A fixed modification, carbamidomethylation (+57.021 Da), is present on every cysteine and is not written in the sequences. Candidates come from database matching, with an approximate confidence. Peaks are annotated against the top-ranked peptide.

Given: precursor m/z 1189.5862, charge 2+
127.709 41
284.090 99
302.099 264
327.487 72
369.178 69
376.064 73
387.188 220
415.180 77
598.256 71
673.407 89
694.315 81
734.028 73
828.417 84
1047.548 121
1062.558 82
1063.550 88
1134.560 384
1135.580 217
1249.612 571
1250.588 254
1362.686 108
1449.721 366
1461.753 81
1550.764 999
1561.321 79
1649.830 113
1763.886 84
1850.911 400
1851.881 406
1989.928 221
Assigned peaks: 1550.76 [y14] | 1249.61 [y11] | 1850.91 [y17] | 1134.56 [y10] | 1449.72 [y13] | 302.10 [b3] | 387.19 [a4] | 1047.55 [y9] | 1649.83 [y15] | 1362.69 [y12] | 284.09 [b3-H2O] | 673.41 [y6] | 1763.89 [y16] | 828.42 [b8] | 415.18 [b4]
Likeliest peptide: EGDLISNVTSIDSGWMTGQVLR
Match probability: 99%
Other candidates: none found
Modifications: none | Molecular formula: C101H164N28O36S | Monoisotopic mass: 2377.1584 Da | Matched intensity: 68% | Bonds covered: 12 of 21

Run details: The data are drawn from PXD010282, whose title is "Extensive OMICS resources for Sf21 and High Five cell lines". The study covers Spodoptera frugiperda and Trichoplusia ni. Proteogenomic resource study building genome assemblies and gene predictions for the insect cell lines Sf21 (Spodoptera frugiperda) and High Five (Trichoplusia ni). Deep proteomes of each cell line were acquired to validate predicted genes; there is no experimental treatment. Conditions of this sample: strain: High Five; material: cells; extract: tryptic peptides, high pH reversed-phase prefractionated; method: MaxQuant Andromeda peak list, HCD FTMS. Protein cleavage by trypsin. Fragment m/z values are singly charged equivalents where a charge could be assigned, and as recorded otherwise.